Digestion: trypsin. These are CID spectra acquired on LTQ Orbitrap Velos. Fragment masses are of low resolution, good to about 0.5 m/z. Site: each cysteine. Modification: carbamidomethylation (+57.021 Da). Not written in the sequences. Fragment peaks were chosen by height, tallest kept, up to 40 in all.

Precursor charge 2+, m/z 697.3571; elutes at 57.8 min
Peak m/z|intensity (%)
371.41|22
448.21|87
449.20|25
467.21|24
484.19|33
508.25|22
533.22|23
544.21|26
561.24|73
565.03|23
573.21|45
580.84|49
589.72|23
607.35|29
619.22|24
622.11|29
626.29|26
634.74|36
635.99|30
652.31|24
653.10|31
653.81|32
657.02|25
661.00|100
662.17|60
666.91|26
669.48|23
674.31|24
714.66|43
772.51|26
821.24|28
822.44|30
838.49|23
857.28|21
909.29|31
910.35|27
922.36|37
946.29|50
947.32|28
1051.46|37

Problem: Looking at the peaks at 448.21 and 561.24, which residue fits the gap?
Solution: Difference 113.03, in line with leucine or isoleucine (L/I) (residue mass 113.08).

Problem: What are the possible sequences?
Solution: SQQQTFIISWR, probability 0.99

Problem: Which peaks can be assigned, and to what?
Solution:
  448.21 y3
  449.20 y3 13C
  544.21 y4-NH3
  561.24 y4
  573.21 b5
  589.72 y9²⁺
  653.81 y10²⁺
  674.31 y5
  821.24 y6
  922.36 y7
  946.29 b8
  947.32 b8 13C

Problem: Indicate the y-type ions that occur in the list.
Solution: y3, y4, y5, y6, y7, y9 and y10.

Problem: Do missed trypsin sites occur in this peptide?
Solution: Missed sites: 0.

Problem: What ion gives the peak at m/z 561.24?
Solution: Assignment for m/z 561.24: y4, i.e. the last 4 residues (ISWR), charge 1+.

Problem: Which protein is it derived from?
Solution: Poly(3-hydroxyalkanoate) polymerase 1 (phaA, Q88D25), residues 246 to 256.